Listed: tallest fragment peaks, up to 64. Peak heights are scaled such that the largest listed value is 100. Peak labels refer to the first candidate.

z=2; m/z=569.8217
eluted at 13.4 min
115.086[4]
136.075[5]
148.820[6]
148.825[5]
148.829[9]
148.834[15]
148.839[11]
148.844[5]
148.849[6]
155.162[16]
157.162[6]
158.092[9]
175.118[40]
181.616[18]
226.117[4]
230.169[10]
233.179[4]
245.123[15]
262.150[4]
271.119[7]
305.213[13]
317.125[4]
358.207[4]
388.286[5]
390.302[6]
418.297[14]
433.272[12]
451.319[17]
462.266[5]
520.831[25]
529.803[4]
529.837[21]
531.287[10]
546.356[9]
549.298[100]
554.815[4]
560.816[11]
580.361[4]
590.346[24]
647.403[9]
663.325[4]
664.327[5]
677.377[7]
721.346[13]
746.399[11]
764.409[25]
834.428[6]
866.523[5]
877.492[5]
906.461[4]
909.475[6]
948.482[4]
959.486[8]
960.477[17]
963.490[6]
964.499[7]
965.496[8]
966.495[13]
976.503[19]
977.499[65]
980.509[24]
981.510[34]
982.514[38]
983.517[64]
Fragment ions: [(158.092, "y1-NH3"), (175.118, "y1"), (245.123, "y2-NH3"), (262.150, "y2"), (305.213, "whole tag"), (358.207, "y3-NH3"), (390.302, "a1"), (418.297, "b1"), (462.266, "y4"), (531.287, "y5-H2O"), (549.298, "y5"), (560.816, "precursor-H2O 2+"), (590.346, "b3"), (664.327, "y6"), (677.377, "b4"), (721.346, "y7"), (746.399, "b5-H2O"), (764.409, "b5"), (877.492, "b6")]
Call: [TMTpro]-LGDSSLSR (firm, 99%)
PTMs: a TMTpro tag on the N-terminus
Elemental formula: C41[13C]7H84N12[15N]2O17
Bond coverage: 7 of 7
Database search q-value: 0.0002
Protein match: Eukaryotic translation initiation factor 3 subunit A (EIF3A, Q14152)
Position in protein: 878-885
Order taken from the database: none

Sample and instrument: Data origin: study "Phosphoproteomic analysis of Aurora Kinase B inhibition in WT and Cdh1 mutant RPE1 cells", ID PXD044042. Organism of origin: Homo sapiens. Conditions of this sample: strain: RPE1; material: cells; tmt mix: wild type and Cdh1 mutant, barasertib and untreated. Proteins were subjected to digestion with trypsin. Measured on Orbitrap Eclipse (HCD).